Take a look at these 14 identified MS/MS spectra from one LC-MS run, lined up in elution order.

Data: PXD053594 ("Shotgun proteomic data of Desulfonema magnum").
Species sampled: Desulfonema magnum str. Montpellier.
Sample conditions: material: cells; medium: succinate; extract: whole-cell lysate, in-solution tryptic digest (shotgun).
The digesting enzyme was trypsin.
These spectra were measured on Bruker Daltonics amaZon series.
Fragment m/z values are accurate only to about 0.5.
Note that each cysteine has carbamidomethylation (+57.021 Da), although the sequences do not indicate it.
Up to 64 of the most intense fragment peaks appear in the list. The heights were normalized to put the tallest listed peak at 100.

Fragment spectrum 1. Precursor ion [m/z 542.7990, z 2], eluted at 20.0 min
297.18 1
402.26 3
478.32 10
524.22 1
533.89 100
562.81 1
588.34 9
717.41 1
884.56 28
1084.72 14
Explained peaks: y3 402.26 | y9²⁺ 478.32 | precursor-H2O²⁺ 533.89 | y5 588.34 | y8 884.56
Sequence: EAPAKGENLR [probable]

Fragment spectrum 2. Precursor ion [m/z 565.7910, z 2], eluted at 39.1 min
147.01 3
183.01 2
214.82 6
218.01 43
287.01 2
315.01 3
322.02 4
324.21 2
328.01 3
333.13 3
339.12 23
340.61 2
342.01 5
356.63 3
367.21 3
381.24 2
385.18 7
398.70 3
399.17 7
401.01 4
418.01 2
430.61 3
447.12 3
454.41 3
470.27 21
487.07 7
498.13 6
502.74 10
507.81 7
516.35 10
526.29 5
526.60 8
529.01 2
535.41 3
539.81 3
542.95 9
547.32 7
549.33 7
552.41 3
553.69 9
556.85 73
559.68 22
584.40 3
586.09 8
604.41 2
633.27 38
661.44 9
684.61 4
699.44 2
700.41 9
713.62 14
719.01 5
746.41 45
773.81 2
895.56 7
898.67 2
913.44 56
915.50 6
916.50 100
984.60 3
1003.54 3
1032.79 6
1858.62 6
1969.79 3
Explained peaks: y1 147.01 | y2 218.01 | y3 333.13 | b4-H2O 367.21 | b4 385.18 | y4 470.27 | y9²⁺ 516.35 | precursor-H2O²⁺ 556.85 | y5 633.27 | b6 661.44 | y6 746.41 | b8-H2O 895.56 | b8 913.44 | y8 916.50 | b9 984.60
Sequence: VDGIIYHDAK [confident]

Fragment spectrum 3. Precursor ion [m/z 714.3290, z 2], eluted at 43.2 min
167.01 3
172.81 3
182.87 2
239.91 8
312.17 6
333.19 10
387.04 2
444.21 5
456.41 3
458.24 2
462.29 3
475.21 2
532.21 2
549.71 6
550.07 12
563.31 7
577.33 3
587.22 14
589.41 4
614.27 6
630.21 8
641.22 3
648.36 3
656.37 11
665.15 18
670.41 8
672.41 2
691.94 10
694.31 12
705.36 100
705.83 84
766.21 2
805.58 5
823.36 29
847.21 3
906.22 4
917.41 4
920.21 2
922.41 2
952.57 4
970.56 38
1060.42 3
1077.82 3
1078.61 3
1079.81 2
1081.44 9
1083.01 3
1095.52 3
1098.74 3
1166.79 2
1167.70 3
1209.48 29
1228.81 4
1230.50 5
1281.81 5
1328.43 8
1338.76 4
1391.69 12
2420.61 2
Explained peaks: b3-H2O 312.17 | y3 333.19 | y4-H2O 444.21 | b4 458.24 | y4 462.29 | y9²⁺ 550.07 | y5 563.31 | a5 577.33 | b5-H2O 587.22 | y10²⁺ 614.27 | y11²⁺ 665.15 | y6 694.31 | precursor-H2O²⁺ 705.36 | y7 823.36 | y8 970.56 | y9-NH3 1081.44 | b9 1095.52 | y10-H2O 1209.48 | y11 1328.43
Sequence: VTEKFEMTEADK [confident]

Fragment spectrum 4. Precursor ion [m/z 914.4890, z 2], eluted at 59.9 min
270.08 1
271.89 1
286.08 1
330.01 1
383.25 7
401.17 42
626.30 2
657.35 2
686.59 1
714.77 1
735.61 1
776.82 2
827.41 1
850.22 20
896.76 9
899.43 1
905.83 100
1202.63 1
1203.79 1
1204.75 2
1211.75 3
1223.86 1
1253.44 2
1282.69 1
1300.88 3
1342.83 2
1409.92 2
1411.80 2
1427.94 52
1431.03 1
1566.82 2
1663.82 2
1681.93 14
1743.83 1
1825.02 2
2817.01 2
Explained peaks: b2 286.08 | b3-H2O 383.25 | b3 401.17 | b5 626.30 | y14²⁺ 850.22 | precursor-H2O²⁺ 905.83 | y12-H2O 1409.92 | y12 1427.94 | b14-H2O 1663.82 | b14 1681.93
Sequence: ERDPKPIQEEALFQK [probable]

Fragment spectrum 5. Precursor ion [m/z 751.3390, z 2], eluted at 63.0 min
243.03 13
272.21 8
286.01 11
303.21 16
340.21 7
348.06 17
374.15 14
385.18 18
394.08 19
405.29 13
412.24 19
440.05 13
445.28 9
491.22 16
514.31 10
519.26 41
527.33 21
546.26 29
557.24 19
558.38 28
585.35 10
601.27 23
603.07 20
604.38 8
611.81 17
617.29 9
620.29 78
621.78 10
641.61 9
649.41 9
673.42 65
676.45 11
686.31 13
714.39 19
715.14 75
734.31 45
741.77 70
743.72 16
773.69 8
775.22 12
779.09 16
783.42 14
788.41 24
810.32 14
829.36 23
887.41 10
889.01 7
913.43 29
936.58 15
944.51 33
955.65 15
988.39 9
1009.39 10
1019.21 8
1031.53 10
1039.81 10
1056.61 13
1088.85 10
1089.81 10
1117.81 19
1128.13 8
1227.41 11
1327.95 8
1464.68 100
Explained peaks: b3 272.21 | b4 385.18 | b5 514.31 | y5 558.38 | y6 673.42 | b7 714.39 | y7 788.41 | b8 829.36 | b9 944.51 | y9 988.39
Sequence: AISLEEADDPNAEK [probable]

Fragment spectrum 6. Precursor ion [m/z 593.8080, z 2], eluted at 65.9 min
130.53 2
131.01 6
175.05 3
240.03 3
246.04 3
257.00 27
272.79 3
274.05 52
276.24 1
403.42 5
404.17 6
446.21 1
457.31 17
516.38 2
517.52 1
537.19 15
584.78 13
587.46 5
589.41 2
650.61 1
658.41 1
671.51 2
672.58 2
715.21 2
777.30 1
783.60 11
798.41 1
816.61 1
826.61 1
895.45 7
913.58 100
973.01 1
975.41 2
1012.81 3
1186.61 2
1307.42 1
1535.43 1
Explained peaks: y1 175.05 | a2 246.04 | y2-NH3 or b2-NH3 257.00 | b2 or y2 274.05 | y3 403.42 | y8²⁺ 457.31 | y4 516.38 | y9²⁺ 537.19 | precursor-H2O²⁺ 584.78 | y5 587.46 | y8 913.58 | b9 1012.81
Sequence: ICPTQAIEVR [confident]

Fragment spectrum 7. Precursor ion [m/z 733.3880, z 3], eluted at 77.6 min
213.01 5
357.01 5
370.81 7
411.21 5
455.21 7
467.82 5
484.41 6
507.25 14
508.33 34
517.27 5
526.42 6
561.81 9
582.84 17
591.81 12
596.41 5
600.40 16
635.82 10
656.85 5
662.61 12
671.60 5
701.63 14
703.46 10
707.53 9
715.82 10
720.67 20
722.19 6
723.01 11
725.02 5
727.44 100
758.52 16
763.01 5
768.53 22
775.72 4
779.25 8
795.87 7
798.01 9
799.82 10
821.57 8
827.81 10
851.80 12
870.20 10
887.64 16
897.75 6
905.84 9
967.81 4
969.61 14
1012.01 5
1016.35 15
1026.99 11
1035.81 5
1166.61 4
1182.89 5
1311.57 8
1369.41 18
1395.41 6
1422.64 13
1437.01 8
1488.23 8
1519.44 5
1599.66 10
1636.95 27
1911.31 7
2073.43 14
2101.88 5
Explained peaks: y9²⁺ 508.33 | b10-H2O²⁺ 517.27 | b10²⁺ 526.42 | b11-H2O²⁺ 582.84 | b11²⁺ 591.81 | y5 600.40 | y6 701.63 | b7 707.53 | precursor-H2O³⁺ 727.44 | y7 758.52 | b15²⁺ 799.82 | b8 821.57 | y8 887.64 | b17²⁺ 905.84 | y9 1016.35 | b19²⁺ or y18-H2O²⁺ 1026.99 | y18²⁺ 1035.81 | b11 1182.89 | b12 1311.57 | b13-H2O 1422.64
Sequence: AGLRPVLNETMEEGTPDKLK [confident]

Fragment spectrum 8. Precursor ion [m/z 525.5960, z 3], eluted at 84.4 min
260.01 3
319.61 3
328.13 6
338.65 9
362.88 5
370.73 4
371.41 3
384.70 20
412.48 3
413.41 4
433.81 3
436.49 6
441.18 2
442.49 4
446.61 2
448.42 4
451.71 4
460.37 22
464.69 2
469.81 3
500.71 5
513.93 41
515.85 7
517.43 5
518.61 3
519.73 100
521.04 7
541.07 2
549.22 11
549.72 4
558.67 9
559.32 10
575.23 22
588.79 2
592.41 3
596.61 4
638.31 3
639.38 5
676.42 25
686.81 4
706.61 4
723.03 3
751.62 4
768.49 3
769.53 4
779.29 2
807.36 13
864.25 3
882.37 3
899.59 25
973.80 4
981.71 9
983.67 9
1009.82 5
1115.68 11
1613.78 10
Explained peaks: y6²⁺ 338.65 | b6²⁺ 384.70 | y4 460.37 | precursor-H2O³⁺ 519.73 | b9-H2O²⁺ 549.22 | b9²⁺ 558.67 | y5 575.23 | b5-NH3 638.31 | y6 676.42 | b6 768.49 | y7 807.36 | b7 899.59 | b9 1115.68
Sequence: QEHLFLMTDPTDK [confident]

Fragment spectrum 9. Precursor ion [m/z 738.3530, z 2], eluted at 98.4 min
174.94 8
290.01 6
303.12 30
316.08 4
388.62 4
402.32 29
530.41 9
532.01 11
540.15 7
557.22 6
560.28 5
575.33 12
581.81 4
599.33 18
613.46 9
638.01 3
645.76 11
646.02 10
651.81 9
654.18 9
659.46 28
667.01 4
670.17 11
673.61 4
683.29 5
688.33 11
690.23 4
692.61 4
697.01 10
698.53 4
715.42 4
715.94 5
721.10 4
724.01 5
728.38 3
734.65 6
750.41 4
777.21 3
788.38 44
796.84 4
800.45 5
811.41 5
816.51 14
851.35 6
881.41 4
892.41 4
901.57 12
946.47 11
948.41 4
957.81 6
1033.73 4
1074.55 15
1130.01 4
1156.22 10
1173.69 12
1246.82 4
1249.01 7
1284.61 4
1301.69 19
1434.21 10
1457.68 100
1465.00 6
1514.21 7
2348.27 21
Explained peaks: y2 303.12 | b3 316.08 | y3 402.32 | y4 530.41 | b5-H2O 557.22 | b5 575.33 | y10²⁺ 645.76 | y5 659.46 | b6 688.33 | y6 788.38 | b7-NH3 800.45 | y7 901.57 | b8 946.47 | b9 1074.55 | b10 1173.69 | b11-NH3 1284.61 | b11 1301.69
Sequence: SVEQMIEEQVQR [confident]

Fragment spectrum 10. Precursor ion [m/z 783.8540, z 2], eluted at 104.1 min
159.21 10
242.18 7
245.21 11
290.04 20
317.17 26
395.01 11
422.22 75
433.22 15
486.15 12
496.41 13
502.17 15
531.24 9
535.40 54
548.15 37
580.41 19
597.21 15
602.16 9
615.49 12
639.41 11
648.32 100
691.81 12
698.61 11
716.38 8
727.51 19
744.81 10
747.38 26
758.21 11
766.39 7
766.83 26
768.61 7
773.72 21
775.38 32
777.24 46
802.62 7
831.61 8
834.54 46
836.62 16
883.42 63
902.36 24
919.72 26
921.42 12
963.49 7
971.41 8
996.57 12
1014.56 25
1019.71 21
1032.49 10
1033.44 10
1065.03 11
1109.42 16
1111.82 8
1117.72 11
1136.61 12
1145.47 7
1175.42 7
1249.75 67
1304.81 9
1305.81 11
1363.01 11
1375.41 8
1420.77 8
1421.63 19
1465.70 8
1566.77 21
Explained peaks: y2-NH3 245.21 | a2 290.04 | y3 422.22 | b3 433.22 | y4 535.40 | b4 548.15 | y5 648.32 | b6-NH3 716.38 | y6 747.38 | b7-H2O 802.62 | y7 834.54 | b8-NH3 902.36 | b9-H2O 1014.56 | y9 1019.71 | b9 1032.49 | a10 or y10-NH3 1117.72 | b10 1145.47 | y11 1249.75 | b11 1305.81 | b12 1420.77
Sequence: WMDDGQSVLLCDK [confident]

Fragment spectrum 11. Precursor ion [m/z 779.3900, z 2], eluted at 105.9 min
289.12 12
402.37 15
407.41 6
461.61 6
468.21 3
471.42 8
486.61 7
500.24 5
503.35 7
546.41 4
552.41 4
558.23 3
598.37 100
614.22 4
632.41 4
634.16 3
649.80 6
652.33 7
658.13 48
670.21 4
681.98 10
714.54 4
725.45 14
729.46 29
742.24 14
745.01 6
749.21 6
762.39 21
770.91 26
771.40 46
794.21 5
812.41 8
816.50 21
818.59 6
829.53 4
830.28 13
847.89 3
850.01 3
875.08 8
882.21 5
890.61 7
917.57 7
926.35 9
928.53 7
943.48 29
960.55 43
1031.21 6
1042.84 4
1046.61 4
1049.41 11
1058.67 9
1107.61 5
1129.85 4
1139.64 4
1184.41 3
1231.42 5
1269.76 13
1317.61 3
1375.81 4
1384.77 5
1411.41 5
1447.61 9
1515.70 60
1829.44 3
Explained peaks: y2 289.12 | y3 402.37 | b4 500.24 | y5 598.37 | b5 614.22 | y11²⁺ 658.13 | b6-NH3 725.45 | y6 729.46 | b6 742.24 | b7-NH3 812.41 | y7 816.50 | b7 829.53 | b8-NH3 943.48 | b8 960.55 | y9 1058.67 | b10-NH3 1139.64 | b11 1269.76
Sequence: IEWANQSMPVLNR [confident]

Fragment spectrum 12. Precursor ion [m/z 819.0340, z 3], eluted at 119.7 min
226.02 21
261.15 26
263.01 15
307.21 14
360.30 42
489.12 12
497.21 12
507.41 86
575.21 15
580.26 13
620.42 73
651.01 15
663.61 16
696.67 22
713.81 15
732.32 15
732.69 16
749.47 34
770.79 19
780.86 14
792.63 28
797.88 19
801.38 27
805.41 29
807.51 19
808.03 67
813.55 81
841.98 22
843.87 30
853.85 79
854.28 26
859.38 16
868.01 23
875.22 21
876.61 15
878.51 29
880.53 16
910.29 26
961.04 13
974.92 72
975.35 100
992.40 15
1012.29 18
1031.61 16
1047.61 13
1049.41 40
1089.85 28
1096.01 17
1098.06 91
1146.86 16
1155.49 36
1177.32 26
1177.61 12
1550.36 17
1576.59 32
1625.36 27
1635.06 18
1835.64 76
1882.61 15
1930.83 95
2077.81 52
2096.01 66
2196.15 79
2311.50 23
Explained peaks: y2 261.15 | y3 360.30 | y4 507.41 | y5 620.42 | b12²⁺ 696.67 | y12²⁺ 713.81 | b13²⁺ 732.69 | y6 749.47 | y13²⁺ 770.79 | y14-NH3²⁺ or y14-H2O²⁺ 797.88 | b15²⁺ 853.85 | y7 878.51 | b17²⁺ 975.35 | y8 992.40 | b19²⁺ 1098.06 | b20²⁺ 1155.49 | b16 1835.64 | b17-H2O 1930.83 | b18 2096.01
Sequence: ADDEHLYANFSEANEELFVNK [confident]

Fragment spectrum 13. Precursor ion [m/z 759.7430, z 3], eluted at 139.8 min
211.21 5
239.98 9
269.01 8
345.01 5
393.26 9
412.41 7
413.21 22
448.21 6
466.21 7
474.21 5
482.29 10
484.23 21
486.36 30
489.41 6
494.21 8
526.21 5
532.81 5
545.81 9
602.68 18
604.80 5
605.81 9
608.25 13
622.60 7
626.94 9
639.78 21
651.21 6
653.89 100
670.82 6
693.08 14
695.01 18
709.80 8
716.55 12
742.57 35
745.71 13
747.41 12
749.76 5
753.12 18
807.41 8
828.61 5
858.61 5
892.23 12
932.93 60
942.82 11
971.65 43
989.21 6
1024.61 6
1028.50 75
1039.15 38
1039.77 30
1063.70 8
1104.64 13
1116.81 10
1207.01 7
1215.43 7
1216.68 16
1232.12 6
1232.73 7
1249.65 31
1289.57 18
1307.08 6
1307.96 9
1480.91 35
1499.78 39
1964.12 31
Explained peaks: y3 393.26 | b4 413.21 | a5 482.29 | y9²⁺ 486.36 | y4 494.21 | y12²⁺ 608.25 | y18³⁺ 622.60 | b13²⁺ 653.89 | y14²⁺ or y20³⁺ 693.08 | b16²⁺ 807.41 | b18²⁺ 892.23 | y18²⁺ 932.93 | b19²⁺ 942.82 | y9 971.65 | y10 1028.50 | y20²⁺ 1039.15 | b10 1063.70 | b12 1249.65 | y19 1964.12
Sequence: TVIVPMDHGISVGPIPGLTDMK [probable]

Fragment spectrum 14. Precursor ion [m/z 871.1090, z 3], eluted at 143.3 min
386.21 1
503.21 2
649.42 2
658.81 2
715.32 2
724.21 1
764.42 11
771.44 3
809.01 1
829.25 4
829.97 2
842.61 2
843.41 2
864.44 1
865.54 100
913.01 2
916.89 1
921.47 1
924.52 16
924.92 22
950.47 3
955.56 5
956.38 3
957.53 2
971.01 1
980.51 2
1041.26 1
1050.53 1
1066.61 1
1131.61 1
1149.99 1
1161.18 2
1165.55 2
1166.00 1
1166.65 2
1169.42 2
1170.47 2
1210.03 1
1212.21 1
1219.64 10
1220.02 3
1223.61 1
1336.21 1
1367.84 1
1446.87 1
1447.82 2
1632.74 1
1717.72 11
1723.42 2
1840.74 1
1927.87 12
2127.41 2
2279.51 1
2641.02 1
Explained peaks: b5 386.21 | y6 764.42 | b9 771.44 | y14²⁺ 829.25 | y7 865.54 | b19²⁺ 924.92 | b11 955.56 | b11+i 956.38 | y10 1165.55 | b23²⁺ 1169.42 | b15 1446.87 | y17 1927.87
Sequence: SGAVAQGLSAINTYIGENTPDDYVR [probable]